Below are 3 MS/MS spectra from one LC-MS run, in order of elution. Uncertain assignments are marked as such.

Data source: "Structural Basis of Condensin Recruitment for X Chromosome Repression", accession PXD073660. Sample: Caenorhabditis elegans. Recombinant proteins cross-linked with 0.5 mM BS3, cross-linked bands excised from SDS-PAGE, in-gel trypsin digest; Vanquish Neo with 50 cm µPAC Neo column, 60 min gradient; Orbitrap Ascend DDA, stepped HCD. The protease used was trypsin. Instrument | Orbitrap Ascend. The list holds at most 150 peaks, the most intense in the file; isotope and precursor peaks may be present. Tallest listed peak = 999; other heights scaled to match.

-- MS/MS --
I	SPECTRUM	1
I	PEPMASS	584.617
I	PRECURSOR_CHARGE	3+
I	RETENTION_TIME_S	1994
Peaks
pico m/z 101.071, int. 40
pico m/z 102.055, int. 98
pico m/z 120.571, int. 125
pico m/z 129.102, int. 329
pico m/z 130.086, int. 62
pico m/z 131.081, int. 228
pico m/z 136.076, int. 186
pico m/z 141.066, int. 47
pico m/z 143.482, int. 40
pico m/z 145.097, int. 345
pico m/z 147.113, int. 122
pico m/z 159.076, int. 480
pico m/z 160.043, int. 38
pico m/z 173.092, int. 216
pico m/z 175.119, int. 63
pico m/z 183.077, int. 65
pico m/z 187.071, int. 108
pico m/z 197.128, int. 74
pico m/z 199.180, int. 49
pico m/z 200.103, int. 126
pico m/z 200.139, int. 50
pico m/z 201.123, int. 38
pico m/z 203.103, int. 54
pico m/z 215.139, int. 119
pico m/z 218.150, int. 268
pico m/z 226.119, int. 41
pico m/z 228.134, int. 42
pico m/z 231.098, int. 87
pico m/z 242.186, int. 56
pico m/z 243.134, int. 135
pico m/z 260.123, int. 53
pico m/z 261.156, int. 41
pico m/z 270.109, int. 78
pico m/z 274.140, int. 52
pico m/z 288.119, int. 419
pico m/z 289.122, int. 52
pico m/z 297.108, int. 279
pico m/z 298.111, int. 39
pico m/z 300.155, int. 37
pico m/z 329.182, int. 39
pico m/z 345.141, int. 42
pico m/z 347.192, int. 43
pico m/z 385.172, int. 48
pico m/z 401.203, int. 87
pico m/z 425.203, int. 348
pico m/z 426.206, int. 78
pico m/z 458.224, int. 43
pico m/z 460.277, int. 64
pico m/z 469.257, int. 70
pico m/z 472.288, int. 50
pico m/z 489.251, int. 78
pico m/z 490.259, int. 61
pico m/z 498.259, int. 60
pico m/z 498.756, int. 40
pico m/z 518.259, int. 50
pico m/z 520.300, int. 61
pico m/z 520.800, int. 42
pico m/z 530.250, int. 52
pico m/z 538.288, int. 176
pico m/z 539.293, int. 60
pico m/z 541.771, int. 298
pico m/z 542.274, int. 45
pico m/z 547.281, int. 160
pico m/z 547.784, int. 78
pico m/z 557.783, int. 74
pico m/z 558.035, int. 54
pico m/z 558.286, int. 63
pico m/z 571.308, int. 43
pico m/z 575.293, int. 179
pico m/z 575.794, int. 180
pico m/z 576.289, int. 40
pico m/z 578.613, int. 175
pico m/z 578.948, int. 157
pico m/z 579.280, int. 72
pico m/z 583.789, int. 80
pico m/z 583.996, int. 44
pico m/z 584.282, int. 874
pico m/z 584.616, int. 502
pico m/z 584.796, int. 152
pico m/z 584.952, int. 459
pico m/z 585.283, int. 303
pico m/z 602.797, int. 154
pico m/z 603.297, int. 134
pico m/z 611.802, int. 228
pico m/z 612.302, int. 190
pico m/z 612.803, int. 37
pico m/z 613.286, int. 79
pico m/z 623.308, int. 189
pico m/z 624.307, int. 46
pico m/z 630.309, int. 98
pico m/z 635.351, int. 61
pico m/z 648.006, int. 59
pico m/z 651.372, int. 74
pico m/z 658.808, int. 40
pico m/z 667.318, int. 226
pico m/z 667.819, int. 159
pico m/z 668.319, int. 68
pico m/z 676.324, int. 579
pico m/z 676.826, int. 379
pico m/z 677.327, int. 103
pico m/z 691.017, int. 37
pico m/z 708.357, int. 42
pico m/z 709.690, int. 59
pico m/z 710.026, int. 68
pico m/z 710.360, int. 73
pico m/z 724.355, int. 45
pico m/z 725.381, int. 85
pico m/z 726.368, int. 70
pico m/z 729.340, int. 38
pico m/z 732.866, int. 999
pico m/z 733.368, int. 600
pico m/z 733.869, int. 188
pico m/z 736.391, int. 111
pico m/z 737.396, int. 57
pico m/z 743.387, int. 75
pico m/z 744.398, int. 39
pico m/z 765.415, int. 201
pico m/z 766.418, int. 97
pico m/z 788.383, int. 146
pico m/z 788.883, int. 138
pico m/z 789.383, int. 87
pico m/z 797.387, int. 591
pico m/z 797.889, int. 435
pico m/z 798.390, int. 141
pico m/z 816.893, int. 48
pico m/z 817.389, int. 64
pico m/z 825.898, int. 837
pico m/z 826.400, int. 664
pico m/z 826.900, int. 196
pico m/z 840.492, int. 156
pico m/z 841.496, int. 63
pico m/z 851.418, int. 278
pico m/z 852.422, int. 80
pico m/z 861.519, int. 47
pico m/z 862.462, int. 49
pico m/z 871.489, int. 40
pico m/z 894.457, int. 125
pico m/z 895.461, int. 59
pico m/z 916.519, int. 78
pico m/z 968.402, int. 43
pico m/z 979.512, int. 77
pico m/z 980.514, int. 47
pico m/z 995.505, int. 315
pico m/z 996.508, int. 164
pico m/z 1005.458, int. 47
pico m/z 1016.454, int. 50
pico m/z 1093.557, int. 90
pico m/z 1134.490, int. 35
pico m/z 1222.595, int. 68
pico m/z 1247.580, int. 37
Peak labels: 147.11 (y1 +K) | 218.15 (y2 +A) | 347.19 (y3 +E) | 460.28 (y4 +L) | 623.31 (y5 +M(diox)) | 736.39 (y6 +I) | 851.42 (y7 +D) | 979.51 (y8 +K) | 1093.56 (y9 +N) | 547.28 (y9++) | 1222.60 (y10 +E) | 611.80 (y10++) | 676.32 (y11++ +E) | 732.87 (y12++ +L) | 797.39 (y13++ +E) | 825.90 (y14++ +G) | 159.08 (b2 +TG) | 288.12 (b3 +E) | 401.20 (b4 +L) | 530.25 (b5 +E) | 1016.45 (b9) | 129.10 (y1-H2O) | 130.09 (y1-NH3) | 200.14 (y2-H2O) | 201.12 (y2-NH3) | 329.18 (y3-H2O) | 602.80 (y10-H2O++) | 667.32 (y11-H2O++) | 724.36 (y12-NH3++) | 788.38 (y13-H2O++) | 816.89 (y14-H2O++) | 817.39 (y14-NH3++) | 141.07 (b2-H2O) | 270.11 (b3-H2O) | 131.08 (a2) | 260.12 (a3) | 578.61 (prec-H2O+++) | 584.62 (prec+++) | 187.07 (internal GE) | 215.14 (internal EL-CO) | 243.13 (internal EL) | 300.16 (internal GEL) | 102.06 (imm(E)) | 289.12 (b3 13C) | 547.78 (y9++ 13C) | 578.95 (prec-H2O+++ 13C) | 579.28 (prec-H2O+++ 13C2) | 584.95 (prec+++ 13C) | 585.28 (prec+++ 13C2) | 603.30 (y10-H2O++ 13C) | 612.30 (y10++ 13C) | 612.80 (y10++ 13C2) | 624.31 (y5 13C) | 667.82 (y11-H2O++ 13C) | 668.32 (y11-H2O++ 13C2) | 676.83 (y11++ 13C) | 677.33 (y11++ 13C2) | 733.37 (y12++ 13C) | 733.87 (y12++ 13C2) | 737.40 (y6 13C) | 788.88 (y13-H2O++ 13C) | 789.38 (y13-H2O++ 13C2) | 797.89 (y13++ 13C) | 798.39 (y13++ 13C2) | 826.40 (y14++ 13C) | 826.90 (y14++ 13C2) | 852.42 (y7 13C) | 980.51 (y8 13C)
Matches:
  TGELEENKDIM(diox)LEAK	high, 90%
Chemical formula: C72H122N18O30S
Calculated mass: 1750.8295 Da

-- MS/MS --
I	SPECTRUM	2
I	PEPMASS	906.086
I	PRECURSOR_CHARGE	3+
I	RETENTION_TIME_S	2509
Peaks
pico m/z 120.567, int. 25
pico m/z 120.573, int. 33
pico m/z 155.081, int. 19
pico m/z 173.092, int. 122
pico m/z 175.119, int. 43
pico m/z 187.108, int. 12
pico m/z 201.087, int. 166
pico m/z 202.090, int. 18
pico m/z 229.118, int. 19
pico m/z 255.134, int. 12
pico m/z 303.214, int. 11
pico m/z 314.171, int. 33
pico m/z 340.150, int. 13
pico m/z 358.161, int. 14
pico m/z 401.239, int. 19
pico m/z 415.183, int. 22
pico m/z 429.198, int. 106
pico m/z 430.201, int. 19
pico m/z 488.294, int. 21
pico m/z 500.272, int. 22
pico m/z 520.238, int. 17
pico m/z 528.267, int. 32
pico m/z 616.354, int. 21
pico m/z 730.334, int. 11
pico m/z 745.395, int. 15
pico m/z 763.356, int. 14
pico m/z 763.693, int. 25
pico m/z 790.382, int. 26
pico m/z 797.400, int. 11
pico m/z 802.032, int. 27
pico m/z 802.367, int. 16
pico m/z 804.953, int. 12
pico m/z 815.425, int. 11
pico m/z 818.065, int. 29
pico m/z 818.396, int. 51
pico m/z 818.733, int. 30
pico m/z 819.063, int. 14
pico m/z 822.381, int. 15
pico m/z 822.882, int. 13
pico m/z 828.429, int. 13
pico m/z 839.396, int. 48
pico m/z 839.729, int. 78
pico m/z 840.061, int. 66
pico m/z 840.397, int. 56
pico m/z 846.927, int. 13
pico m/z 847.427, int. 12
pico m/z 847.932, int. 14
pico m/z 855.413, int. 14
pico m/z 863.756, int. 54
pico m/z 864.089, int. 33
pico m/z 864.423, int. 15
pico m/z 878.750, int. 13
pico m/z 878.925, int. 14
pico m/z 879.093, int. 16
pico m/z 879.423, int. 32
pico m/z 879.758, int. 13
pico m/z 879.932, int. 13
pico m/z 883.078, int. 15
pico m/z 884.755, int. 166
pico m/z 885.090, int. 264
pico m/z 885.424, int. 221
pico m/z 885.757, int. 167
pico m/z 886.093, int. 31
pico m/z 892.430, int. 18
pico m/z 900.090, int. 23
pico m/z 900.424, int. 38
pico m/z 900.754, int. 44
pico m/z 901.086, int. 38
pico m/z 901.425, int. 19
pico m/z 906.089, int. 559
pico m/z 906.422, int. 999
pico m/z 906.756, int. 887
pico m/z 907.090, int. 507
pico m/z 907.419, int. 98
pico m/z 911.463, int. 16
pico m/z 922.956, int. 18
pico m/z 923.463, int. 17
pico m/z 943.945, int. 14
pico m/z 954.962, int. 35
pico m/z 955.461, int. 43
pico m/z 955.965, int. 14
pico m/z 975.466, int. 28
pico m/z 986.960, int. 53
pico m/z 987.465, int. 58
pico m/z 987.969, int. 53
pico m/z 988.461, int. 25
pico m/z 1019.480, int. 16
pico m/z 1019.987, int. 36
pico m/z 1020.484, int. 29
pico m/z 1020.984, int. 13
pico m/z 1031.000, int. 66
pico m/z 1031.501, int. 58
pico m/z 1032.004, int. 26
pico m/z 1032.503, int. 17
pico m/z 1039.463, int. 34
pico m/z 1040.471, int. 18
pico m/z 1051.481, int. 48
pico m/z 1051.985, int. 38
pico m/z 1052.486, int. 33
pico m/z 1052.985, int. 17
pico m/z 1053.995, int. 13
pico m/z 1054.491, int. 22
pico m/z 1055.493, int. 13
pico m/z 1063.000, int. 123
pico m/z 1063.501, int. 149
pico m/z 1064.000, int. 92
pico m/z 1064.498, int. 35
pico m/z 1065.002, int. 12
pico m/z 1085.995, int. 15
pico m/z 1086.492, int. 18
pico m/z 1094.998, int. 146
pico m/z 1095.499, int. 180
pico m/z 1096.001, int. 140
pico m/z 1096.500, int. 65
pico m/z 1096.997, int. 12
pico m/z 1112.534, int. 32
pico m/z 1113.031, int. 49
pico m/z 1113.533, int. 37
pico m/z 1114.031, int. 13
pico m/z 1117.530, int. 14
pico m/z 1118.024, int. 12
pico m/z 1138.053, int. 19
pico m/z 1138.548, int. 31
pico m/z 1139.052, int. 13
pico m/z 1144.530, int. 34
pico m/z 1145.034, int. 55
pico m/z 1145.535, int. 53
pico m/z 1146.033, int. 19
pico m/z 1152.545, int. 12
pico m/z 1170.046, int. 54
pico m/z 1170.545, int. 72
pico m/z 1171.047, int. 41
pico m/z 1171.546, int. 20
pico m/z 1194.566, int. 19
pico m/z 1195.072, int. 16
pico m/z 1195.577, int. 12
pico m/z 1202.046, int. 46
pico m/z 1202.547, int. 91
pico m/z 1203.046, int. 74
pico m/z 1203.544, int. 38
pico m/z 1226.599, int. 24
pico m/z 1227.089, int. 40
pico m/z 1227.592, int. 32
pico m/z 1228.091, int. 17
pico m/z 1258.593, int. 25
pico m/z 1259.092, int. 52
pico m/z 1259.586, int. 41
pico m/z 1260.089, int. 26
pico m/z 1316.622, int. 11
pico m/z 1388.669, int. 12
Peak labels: 175.12 (y1 +R) | 303.21 (y2 +K) | 488.29 (y4 +GQ) | 616.35 (y5 +Q) | 745.40 (y6 +E) | 1039.46 (y8 +MM(diox)) | 520.24 (y8++) | 1152.55 (y9 +I) | 822.38 (y13++) | 878.93 (y14++ +L) | 986.96 (y16++ +SE) | 1051.48 (y17++ +E) | 1095.00 (y18++ +S) | 1144.53 (y19++ +V) | 1202.05 (y20++ +D) | 1258.59 (y21++ +L) | 201.09 (b2 +AE) | 314.17 (b3 +L) | 429.20 (b4 +D) | 528.27 (b5 +V) | 1316.62 (b12) | 839.40 (b15++ +M(ox)TI) | 790.38 (y13-CH4SO++) | 846.93 (y14-CH4SO++) | 954.96 (y16-CH4SO++) | 1019.48 (y17-CH4SO++) | 1063.00 (y18-CH4SO++) | 1086.00 (y18-H2O++) | 1112.53 (y19-CH4SO++) | 1170.05 (y20-CH4SO++) | 173.09 (a2) | 500.27 (a5) | 884.76 (prec-CH4SO+++) | 900.09 (prec-H2O+++) | 906.09 (prec+++) | 340.15 (internal ELD-H2O) | 358.16 (internal ELD) | 202.09 (b2 13C) | 430.20 (b4 13C) | 822.88 (y13++ 13C) | 847.43 (y14-CH4SO++ 13C) | 847.93 (y14-CH4SO++ 13C2) | 885.09 (prec-CH4SO+++ 13C) | 885.42 (prec-CH4SO+++ 13C2) | 885.76 (prec-CH4SO+++ 13C3) | 900.42 (prec-H2O+++ 13C) | 900.75 (prec-H2O+++ 13C2) | 901.09 (prec-H2O+++ 13C3) | 906.42 (prec+++ 13C) | 906.76 (prec+++ 13C2) | 907.09 (prec+++ 13C3) | 955.46 (y16-CH4SO++ 13C) | 955.97 (y16-CH4SO++ 13C2) | 987.47 (y16++ 13C) | 987.97 (y16++ 13C2) | 1019.99 (y17-CH4SO++ 13C) | 1020.48 (y17-CH4SO++ 13C2) | 1020.98 (y17-CH4SO++ 13C3) | 1040.47 (y8 13C) | 1051.99 (y17++ 13C) | 1052.49 (y17++ 13C2) | 1052.99 (y17++ 13C3) | 1063.50 (y18-CH4SO++ 13C) | 1064.00 (y18-CH4SO++ 13C2) | 1064.50 (y18-CH4SO++ 13C3) | 1086.49 (y18-H2O++ 13C) | 1095.50 (y18++ 13C) | 1096.00 (y18++ 13C2) | 1096.50 (y18++ 13C3) | 1113.03 (y19-CH4SO++ 13C) | 1113.53 (y19-CH4SO++ 13C2) | 1114.03 (y19-CH4SO++ 13C3) | 1145.03 (y19++ 13C) | 1145.54 (y19++ 13C2) | 1146.03 (y19++ 13C3) | 1170.55 (y20-CH4SO++ 13C) | 1171.05 (y20-CH4SO++ 13C2) | 1171.55 (y20-CH4SO++ 13C3) | 1202.55 (y20++ 13C) | 1203.05 (y20++ 13C2) | 1203.54 (y20++ 13C3) | 1259.09 (y21++ 13C) | 1259.59 (y21++ 13C2) | 1260.09 (y21++ 13C3)
Matches:
  AELDVSESELKDM(ox)TIMM(diox)EQGQKR	low, 55%
  AELDVSESELKDM(ox)TIM(diox)MEQGQKR	very low, 30%

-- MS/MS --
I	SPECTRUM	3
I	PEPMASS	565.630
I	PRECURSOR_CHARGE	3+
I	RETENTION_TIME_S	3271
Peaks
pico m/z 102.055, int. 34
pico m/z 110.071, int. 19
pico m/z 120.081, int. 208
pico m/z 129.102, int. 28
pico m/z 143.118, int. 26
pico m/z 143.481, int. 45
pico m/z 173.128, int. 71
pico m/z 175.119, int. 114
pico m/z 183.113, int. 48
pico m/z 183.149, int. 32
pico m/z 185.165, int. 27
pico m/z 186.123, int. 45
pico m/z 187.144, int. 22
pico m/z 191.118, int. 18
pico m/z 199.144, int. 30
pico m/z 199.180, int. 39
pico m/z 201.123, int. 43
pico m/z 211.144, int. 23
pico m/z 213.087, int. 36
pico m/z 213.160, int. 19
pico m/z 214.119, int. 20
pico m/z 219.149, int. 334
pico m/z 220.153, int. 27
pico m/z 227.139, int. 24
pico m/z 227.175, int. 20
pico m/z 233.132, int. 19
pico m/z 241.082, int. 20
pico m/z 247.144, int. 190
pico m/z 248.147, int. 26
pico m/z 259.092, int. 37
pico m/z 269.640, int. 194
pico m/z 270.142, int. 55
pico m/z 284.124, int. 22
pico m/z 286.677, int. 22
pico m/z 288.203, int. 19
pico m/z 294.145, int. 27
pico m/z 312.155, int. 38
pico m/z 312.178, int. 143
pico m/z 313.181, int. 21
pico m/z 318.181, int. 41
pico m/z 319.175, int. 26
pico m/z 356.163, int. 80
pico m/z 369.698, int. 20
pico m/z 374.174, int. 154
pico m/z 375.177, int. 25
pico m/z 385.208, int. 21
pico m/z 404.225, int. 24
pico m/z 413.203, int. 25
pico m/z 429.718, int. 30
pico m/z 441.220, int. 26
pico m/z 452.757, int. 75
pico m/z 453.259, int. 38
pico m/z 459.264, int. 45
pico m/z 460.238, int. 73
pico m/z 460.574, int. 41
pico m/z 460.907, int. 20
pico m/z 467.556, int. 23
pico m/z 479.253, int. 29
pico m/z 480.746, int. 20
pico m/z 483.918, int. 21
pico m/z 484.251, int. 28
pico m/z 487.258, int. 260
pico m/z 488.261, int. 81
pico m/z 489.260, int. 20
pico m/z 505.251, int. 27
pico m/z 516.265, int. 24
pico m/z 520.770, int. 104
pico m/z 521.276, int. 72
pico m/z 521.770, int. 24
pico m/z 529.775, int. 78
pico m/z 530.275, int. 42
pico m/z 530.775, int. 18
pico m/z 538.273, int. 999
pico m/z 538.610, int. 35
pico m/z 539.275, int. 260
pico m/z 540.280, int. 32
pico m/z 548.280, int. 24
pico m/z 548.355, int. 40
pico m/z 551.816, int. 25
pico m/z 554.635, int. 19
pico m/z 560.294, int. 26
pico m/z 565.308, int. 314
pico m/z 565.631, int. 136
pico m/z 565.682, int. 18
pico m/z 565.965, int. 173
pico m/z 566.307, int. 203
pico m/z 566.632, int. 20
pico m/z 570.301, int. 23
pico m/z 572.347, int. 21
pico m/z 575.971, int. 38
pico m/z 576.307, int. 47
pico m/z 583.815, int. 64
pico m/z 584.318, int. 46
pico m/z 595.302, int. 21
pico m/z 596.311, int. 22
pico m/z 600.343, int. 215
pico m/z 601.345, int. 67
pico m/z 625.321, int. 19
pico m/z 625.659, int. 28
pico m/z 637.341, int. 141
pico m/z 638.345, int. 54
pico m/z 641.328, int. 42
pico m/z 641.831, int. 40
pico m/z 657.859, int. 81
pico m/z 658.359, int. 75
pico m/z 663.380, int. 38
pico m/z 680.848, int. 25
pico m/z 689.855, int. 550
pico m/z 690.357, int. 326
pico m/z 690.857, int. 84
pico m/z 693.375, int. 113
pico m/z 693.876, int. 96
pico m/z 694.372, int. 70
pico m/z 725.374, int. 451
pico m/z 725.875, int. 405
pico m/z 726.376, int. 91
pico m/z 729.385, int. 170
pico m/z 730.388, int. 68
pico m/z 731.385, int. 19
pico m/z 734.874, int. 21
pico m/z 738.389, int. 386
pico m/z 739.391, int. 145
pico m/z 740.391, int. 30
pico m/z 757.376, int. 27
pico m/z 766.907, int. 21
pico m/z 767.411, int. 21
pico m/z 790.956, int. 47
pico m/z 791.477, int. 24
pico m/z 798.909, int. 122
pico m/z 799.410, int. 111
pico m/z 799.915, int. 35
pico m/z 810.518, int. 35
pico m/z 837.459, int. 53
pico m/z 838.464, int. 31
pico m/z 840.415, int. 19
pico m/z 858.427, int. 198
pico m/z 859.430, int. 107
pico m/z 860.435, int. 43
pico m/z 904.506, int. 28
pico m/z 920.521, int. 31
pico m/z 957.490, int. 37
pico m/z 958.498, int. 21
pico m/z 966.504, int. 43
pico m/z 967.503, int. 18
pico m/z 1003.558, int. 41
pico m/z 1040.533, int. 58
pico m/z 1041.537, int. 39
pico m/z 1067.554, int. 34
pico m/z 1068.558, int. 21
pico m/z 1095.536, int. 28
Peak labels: 175.12 (y1 +R) | 312.18 (y2 +H) | 441.22 (y3 +E) | 538.27 (y4 +P) | 269.64 (y4++) | 637.34 (y5 +V) | 319.18 (y5++) | 738.39 (y6 +T) | 369.70 (y6++) | 837.46 (y7 +V) | 966.50 (y8 +E) | 1095.54 (y9 +E) | 548.28 (y9++) | 734.87 (y12++ +M(ox)II) | 227.14 (b2 +(+26)-LS) | 374.17 (b3 +M(ox)) | 487.26 (b4 +I) | 600.34 (b5 +I) | 729.39 (b6 +E) | 858.43 (b7 +E) | 957.49 (b8 +V) | 356.16 (b3-H2O) | 840.42 (b7-H2O) | 1040.53 (b9-H2O) | 199.14 (a2) | 459.26 (a4) | 572.35 (a5) | 565.63 (prec+++) | 173.13 (internal VT-CO) | 183.11 (internal VT-H2O) | 199.18 (internal II-CO) | 201.12 (internal VT) | 227.18 (internal II) | 241.08 (internal EE-H2O) | 259.09 (internal EE) | 102.06 (imm(E)) | 110.07 (imm(H)) | 270.14 (y4++ 13C) | 313.18 (y2 13C) | 375.18 (b3 13C) | 488.26 (b4 13C) | 489.26 (b4 13C2) | 539.28 (y4 13C) | 540.28 (y4 13C2) | 565.97 (prec+++ 13C) | 601.35 (b5 13C) | 638.35 (y5 13C) | 730.39 (b6 13C) | 731.39 (b6 13C2) | 739.39 (y6 13C) | 740.39 (y6 13C2) | 838.46 (y7 13C) | 859.43 (b7 13C) | 860.44 (b7 13C2) | 958.50 (b8 13C) | 967.50 (y8 13C) | 1041.54 (b9-H2O 13C)
Matches:
  (+26)-LSM(ox)IIEEVTVPEHR	high, 90%
Calculated mass: 1693.8709 Da